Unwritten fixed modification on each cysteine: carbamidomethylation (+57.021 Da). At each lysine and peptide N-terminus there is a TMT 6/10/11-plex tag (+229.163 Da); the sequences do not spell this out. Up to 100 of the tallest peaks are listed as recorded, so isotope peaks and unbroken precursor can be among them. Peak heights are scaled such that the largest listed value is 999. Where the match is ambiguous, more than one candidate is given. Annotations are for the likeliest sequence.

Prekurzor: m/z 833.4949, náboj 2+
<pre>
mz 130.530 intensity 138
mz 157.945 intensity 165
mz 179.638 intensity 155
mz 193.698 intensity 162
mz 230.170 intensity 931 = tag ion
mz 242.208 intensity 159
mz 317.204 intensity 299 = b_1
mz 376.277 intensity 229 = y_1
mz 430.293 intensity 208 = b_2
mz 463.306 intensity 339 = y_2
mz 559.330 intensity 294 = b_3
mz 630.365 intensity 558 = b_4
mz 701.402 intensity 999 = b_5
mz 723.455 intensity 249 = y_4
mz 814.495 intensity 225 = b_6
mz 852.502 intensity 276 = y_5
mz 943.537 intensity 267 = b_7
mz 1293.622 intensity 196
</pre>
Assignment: SIEAAIEFISK
Chance of being right: 0.99
Modified residues: only the fixed ones | Molecular formula: C71[13C]8H130N14[15N]2O22 | Theoretical neutral mass: 1664.9755 Da | Taxon: Homo sapiens | Precursor neutral mass: 1664.975 Da

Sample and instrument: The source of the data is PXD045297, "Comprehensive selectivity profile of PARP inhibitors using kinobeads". The sample was prepared from Homo sapiens. Experimental condition: material: lysate mix of HEK293, K-562, HepG2 cells and placenta; method: kinobeads pull-down, TMT labelled. The protein sample was treated with trypsin for digestion.